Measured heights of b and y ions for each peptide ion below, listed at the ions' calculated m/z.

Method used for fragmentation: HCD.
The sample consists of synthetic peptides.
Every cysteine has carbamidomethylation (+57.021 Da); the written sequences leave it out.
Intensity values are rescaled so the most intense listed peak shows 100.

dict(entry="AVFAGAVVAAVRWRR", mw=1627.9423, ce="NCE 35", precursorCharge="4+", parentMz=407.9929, m_z=[171.113, 175.119, 318.181, 338.542, 371.565, 386.738, 395.244, 414.251, 422.257, 457.775, 507.309, 517.299, 519.976, 556.844, 592.362, 620.873, 656.391, 729.926, 857.488], int=[33, 100, 4, 4, 3, 2, 3, 6, 5, 29, 50, 4, 2, 35, 18, 87, 47, 3, 2], label=["b2", "y1", "b3", "y8+++", "y9+++", "y5++", "y10+++", "y11+++", "y6++", "y7++", "y8++", "y3", "y14+++", "y9++", "y10++", "y11++", "y12++", "y13++", "b10"])

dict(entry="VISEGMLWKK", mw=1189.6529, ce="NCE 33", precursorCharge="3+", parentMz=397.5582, m_z=[147.113, 213.160, 275.208, 287.689, 353.209, 381.720, 446.241, 461.287, 486.256, 489.758, 574.371, 705.412, 762.433, 891.476, 978.508], int=[49, 17, 68, 4, 3, 8, 3, 62, 2, 14, 39, 12, 100, 17, 38], label=["y1", "b2", "y2", "y4++", "y5++", "y6++", "y7++", "y3", "b5", "y8++", "y4", "y5", "y6", "y7", "y8"])

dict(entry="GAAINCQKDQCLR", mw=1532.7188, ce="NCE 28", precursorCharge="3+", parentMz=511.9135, m_z=[129.066, 175.119, 200.103, 288.203, 313.187, 410.211, 448.234, 474.240, 554.255, 576.292, 611.277, 667.819, 691.319, 703.337, 819.414, 947.473], int=[17, 3, 16, 1, 2, 2, 3, 2, 16, 6, 100, 48, 8, 77, 3, 2], label=["b2", "y1", "b3", "y2", "b4", "y6++", "y3", "y7++", "y8++", "y4", "y9++", "y10++", "y5", "y11++", "y6", "y7"])

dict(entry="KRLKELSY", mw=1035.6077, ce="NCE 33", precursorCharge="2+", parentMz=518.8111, m_z=[182.081, 263.695, 269.113, 285.203, 328.216, 384.758, 398.287, 428.274, 526.382], int=[100, 4, 82, 12, 17, 47, 11, 55, 35], label=["y1", "b4++", "y2", "b2", "b5++", "b6++", "b3", "b7++", "b4"])

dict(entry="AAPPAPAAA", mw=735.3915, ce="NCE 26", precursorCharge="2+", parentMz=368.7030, m_z=[143.081, 161.092, 240.134, 329.182, 337.187, 400.219, 408.224, 497.272, 505.277, 576.314, 594.325, 647.351], int=[32, 49, 18, 24, 13, 2, 36, 7, 100, 51, 53, 14], label=["b2", "y2", "b3", "y4", "b4", "y5", "b5", "y6", "b6", "b7", "y7", "b8"])

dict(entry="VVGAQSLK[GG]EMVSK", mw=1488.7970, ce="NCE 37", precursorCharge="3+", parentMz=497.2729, m_z=[147.113, 199.144, 234.145, 256.166, 297.152, 333.213, 464.254, 474.763, 582.308, 593.296, 617.827, 646.337, 835.434, 948.518, 1035.550, 1163.609], int=[67, 36, 100, 7, 5, 30, 36, 8, 4, 59, 5, 4, 58, 25, 52, 4], label=["y1", "b2", "y2", "b3", "y5++", "y3", "y4", "y7++", "y9++", "y5", "y10++", "y11++", "y6", "y7", "y8", "y9"])

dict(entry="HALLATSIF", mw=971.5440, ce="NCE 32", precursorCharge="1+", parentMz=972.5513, m_z=[166.086, 209.103, 322.187, 435.271, 506.309, 607.356, 694.388], int=[13, 100, 82, 46, 44, 18, 15], label=["y1", "b2", "b3", "b4", "b5", "b6", "b7"])

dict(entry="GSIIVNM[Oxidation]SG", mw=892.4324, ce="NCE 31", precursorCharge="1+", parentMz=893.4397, m_z=[145.061, 258.145, 310.107, 371.229, 424.150, 470.297, 523.218, 584.340, 636.302, 731.376, 749.386], int=[3, 70, 44, 100, 80, 24, 25, 8, 9, 11, 3], label=["b2", "b3", "y3", "b4", "y4", "b5", "y5", "b6", "y6", "b7", "y7"])

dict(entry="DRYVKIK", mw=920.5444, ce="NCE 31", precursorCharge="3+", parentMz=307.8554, m_z=[147.113, 260.197, 272.135, 388.227, 388.292, 435.199, 487.360, 534.267, 662.362], int=[51, 32, 100, 5, 21, 66, 2, 18, 19], label=["y1", "y2", "b2", "b6++", "y3", "b3", "y4", "b4", "b5"])

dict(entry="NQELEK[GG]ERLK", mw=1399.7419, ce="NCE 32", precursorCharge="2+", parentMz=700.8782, m_z=[147.113, 243.109, 260.197, 372.151, 416.298, 515.306, 545.341, 579.828, 643.857, 787.478, 916.521, 1029.605, 1158.648], int=[23, 62, 17, 100, 22, 11, 20, 22, 33, 30, 54, 56, 85], label=["y1", "b2", "y2", "b3", "y3", "y7++", "y4", "y8++", "y9++", "y5", "y6", "y7", "y8"])

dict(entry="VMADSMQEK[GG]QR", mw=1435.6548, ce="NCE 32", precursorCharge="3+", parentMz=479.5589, m_z=[175.119, 231.116, 303.178, 467.232, 545.315, 603.780, 674.358, 802.417, 933.457, 1020.489, 1135.516], int=[47, 24, 37, 13, 60, 10, 87, 100, 21, 32, 15], label=["y1", "b2", "y2", "y6++", "y3", "y9++", "y4", "y5", "y6", "y7", "y8"])

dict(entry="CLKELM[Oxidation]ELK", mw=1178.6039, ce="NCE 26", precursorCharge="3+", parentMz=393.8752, m_z=[147.113, 260.197, 266.133, 268.641, 274.122, 322.675, 325.183, 389.239, 396.193, 402.217, 453.752, 460.714, 510.294, 531.260, 536.275, 644.344, 649.359, 778.401, 791.379, 920.422], int=[56, 62, 8, 9, 18, 8, 10, 42, 15, 8, 100, 19, 54, 38, 61, 24, 13, 32, 8, 13], label=["y1", "y2", "b4++", "y4++", "b2", "b5++", "y5++", "y3", "b6++", "b3", "y7++", "b7++", "y8++", "b4", "y4", "b5", "y5", "y6", "b6", "b7"])